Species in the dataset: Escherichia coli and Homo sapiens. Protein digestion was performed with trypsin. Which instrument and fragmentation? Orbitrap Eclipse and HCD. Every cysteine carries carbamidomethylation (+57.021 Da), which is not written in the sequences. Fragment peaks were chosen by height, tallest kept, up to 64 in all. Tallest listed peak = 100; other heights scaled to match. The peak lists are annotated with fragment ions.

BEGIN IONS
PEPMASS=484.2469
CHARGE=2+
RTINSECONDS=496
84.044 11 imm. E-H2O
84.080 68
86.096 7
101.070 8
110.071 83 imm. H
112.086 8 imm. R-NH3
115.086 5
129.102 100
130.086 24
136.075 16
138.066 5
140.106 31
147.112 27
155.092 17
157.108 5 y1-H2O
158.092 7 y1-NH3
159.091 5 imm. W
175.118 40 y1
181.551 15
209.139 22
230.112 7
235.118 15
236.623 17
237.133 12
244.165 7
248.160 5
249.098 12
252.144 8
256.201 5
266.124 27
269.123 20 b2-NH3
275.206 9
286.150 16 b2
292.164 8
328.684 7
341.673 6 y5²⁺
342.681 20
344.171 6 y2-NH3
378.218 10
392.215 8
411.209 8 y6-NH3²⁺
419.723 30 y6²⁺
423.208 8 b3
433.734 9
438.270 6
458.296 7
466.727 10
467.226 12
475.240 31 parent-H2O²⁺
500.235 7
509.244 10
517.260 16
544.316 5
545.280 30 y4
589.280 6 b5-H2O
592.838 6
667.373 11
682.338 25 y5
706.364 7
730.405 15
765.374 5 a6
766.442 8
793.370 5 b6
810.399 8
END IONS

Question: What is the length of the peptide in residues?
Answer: Residue count: 7.

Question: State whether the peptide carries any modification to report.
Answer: No, there is none to report.

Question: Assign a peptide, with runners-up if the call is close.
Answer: ERHPSWR
Assignment confidence: 0.95

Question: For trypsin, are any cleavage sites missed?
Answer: The count is 1, after R2.